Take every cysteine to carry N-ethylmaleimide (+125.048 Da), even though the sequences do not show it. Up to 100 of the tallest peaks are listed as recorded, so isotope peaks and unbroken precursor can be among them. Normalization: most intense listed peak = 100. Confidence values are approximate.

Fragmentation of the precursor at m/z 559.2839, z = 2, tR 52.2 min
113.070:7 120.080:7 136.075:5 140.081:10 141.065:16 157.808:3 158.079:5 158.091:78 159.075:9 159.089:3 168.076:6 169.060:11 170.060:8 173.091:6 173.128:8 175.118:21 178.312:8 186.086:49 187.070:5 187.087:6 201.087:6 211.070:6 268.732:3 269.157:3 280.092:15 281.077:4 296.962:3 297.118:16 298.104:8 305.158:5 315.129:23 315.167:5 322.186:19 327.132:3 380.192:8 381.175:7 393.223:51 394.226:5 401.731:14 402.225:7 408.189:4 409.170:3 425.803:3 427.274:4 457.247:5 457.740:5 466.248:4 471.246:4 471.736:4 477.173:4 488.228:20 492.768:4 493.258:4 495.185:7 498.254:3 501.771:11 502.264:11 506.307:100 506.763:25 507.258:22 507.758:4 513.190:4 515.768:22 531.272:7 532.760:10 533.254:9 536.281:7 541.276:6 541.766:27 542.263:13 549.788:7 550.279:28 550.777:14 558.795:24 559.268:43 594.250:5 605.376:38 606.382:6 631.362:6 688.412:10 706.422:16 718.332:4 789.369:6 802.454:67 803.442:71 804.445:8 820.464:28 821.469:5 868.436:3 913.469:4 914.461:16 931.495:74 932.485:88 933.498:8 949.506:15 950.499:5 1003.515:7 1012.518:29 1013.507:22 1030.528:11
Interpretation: NAEN[-17.0265]TVLAFR
P(correct): 70%
Runners-up: something else - 30%
Observed mass: 1116.553 Da
What each peak is:
y(4) 506.307
y(8) 932.485
a(2) 158.091
y(7) 803.442
y(3) 393.223
b(2) 186.086
y(5) 605.376
prec-18(2+) 550.279
b(3) 315.129
y(1) 175.118
y(2) 322.186
y(8)-18 914.461
b(3)-18 297.118
y(6) 706.422
prec-18(2+) 13C 550.777
y(9)(2+) 502.264
b(2)-17 169.060
y(6)-18 688.412
y(7) 13C 804.445
b(3)-17 298.104
b(5)-18 495.185
y(9) 1003.515
imm. F 120.080
y(7)(2+) 402.225
b(2)-18 168.076
int(AE) 201.087
int(AE-28) 173.091
y(5) 13C 606.382
y(2)-17 305.158
y(8)-18(2+) 457.740
y(3) 13C 394.226
b(6)-18 594.250
b(5) 513.190
y(9)-18(2+) 493.258

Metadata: The study's record names Yarrowia lipolytica and Rhodotorula toruloides. Experimental condition: strain: IFO0880; material: cells; method: label-free data-dependent acquisition, Orbitrap Fusion Lumos. Proteins were digested with trypsin. Fragmentation technique: HCD.